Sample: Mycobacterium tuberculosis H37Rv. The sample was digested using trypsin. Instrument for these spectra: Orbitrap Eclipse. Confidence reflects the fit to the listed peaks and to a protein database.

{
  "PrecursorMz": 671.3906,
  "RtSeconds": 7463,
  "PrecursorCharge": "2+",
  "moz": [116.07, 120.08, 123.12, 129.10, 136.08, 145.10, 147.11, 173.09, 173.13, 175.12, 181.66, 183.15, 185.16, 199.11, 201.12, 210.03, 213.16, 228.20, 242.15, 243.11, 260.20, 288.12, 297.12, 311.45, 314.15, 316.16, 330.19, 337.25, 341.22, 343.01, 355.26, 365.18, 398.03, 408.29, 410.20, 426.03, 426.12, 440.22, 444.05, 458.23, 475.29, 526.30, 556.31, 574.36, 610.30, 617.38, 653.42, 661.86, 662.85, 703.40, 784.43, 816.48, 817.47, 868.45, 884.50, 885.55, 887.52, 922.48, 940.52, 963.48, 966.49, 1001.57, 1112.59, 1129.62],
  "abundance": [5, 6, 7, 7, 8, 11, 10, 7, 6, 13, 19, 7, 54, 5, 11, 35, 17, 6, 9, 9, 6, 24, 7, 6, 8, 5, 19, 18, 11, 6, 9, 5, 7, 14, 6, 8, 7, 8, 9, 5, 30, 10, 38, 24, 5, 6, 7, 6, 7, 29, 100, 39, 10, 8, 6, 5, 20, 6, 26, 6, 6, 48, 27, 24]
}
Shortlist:
#1 VIQNALEVSQLK (99%)
Elemental formula: C59H104N16O19 | Monoisotopic mass: 1340.7664 Da | Precursor error: +0.2 ppm | Intensity explained: 45% | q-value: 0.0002 | Protein: Uncharacterized protein Rv0487 (Rv0487, P9WKU9) | Taxon: Mycobacterium tuberculosis
Labelled peaks: y1+ (147.11) | y2+ (260.20) | y4+ (475.29) | y5+ (574.36) | y6+ (703.40) | y7+ (816.48) | y8+ (887.52) | y9+ (1001.57) | y10+ (1129.62) | b2+ (213.16) | b3+ (341.22) | b5+ (526.30) | y1-H2O+ (129.10) | y10-NH3+ (1112.59) | y10-H2O++ (556.31) | a2+ (185.16) | internal IQ (242.15) | internal QN (243.11) | internal QNA (314.15)
Probably mixed in: TADLGVPAVNLDR, 2+, precursor 670.86. Ions: b2+ (173.09) | y1+ (175.12) | b3+ (288.12) | b5+ (458.23) | y7+ (784.43) | y9+ (940.52)